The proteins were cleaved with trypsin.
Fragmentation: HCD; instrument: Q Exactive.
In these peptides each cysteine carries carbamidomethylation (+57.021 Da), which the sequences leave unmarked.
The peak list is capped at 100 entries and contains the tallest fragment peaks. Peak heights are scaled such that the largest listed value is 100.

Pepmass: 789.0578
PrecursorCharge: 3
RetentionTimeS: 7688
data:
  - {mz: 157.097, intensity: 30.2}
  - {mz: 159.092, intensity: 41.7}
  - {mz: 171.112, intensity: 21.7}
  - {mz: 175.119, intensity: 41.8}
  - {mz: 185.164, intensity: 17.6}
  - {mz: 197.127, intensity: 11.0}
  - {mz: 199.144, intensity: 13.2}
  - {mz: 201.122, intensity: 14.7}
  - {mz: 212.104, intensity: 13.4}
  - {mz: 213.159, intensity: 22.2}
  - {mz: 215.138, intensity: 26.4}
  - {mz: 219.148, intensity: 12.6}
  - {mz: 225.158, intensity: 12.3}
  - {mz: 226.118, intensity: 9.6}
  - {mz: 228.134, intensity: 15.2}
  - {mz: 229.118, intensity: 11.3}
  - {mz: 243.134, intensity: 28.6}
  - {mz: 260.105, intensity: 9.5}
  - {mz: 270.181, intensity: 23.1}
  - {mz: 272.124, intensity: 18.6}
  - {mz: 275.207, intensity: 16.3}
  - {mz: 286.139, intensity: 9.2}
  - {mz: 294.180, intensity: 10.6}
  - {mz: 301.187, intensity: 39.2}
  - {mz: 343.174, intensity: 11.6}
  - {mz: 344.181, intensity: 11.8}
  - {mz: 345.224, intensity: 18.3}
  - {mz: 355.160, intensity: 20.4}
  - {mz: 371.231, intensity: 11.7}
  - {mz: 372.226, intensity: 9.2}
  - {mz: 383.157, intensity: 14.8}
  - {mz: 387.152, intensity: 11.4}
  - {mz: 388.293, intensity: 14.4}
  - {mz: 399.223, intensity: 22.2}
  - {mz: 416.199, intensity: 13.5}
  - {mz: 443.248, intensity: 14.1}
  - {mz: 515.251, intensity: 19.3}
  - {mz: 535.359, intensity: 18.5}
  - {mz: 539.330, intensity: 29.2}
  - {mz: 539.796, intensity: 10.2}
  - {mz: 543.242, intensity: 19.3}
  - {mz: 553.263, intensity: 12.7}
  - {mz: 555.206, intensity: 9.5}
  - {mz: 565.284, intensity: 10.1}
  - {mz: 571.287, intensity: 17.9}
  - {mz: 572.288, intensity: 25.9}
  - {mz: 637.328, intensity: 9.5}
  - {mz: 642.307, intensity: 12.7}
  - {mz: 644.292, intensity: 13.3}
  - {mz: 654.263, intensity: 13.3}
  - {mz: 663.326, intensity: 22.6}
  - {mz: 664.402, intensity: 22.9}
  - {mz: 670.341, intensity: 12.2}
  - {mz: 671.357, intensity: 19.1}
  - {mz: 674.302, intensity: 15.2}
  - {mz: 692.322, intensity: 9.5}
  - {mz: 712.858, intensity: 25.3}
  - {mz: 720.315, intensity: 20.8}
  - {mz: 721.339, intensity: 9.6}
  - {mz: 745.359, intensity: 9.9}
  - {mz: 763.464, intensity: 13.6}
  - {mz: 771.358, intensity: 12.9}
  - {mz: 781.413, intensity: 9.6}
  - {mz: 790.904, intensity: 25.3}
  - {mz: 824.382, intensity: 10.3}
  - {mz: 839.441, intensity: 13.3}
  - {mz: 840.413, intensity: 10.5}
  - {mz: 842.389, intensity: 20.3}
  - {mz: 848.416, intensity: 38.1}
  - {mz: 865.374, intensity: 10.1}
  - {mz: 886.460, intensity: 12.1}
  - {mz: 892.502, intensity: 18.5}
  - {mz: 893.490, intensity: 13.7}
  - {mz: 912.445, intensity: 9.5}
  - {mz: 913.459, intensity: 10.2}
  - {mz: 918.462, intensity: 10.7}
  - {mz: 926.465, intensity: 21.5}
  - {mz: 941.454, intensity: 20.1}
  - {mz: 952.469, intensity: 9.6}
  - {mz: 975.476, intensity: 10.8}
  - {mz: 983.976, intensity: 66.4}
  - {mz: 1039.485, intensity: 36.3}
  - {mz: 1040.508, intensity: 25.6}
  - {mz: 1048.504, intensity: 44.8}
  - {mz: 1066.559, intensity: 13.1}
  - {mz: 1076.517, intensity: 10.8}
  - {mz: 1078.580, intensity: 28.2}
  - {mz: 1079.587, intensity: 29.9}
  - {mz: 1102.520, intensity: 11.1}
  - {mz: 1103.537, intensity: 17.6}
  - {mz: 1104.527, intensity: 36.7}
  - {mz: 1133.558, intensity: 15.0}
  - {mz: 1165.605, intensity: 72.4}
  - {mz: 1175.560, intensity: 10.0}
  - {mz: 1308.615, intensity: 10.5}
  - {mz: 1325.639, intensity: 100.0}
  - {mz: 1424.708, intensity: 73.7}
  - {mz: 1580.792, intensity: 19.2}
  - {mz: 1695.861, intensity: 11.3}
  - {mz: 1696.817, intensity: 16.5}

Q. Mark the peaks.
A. b2 = 157.097 | internal-GI = 171.112 | internal-VV = 199.144 | internal-EV-CO = 201.122 | internal-IE-CO = 215.138 | internal-EV = 229.118 | internal-IE = 243.134 | internal-VC = 260.105 | b3 = 270.181 | internal-N(deam)GV = 272.124 | y2 = 275.207 | a4 = 371.231 | internal-N(deam)GVD = 387.152 | y3 = 388.293 | b4 = 399.223 | internal-GVVC = 416.199 | y4 = 535.359 | y9++ = 539.796 | b6-H2O = 553.263 | y11++ = 663.326 | y5 = 664.402 | b7 = 670.341 | y12++ = 712.858 | y6 = 763.464 | y14++ = 790.904 | b9-H2O = 824.382 | b9 = 842.389 | y15++ = 848.416 | y7 = 892.502 | a10 = 913.459 | y17++ = 926.465 | b10 = 941.454 | y18-NH3++ = 975.476 | y18++ = 983.976 | y19-H2O++ = 1039.485 | b11 = 1040.508 | y19++ = 1048.504 | y9 = 1078.580 | y9 M+1 = 1079.587 | y21++ = 1133.558 | y10 = 1165.605 | y11-NH3 = 1308.615 | y11 = 1325.639 | y12 = 1424.708 | y14 = 1580.792

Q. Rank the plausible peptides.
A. VGIEN(deam)GVDGVVCSGEEVEFLKK
Conf.: firm, 99%
Not ruled out: none

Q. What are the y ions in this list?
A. y2, y3, y4, y5, y6, y7, y9, y10, y11, y12, y14, y15, y17, y18, y19 and y21.

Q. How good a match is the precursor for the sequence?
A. m/z calculated: 789.0579. Resulting error: -0.1 ppm.

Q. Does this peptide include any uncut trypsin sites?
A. 1 missed, following K21.

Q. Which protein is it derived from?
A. Orotidine 5'-phosphate decarboxylase (pyrF, O67520), residues 144 to 165.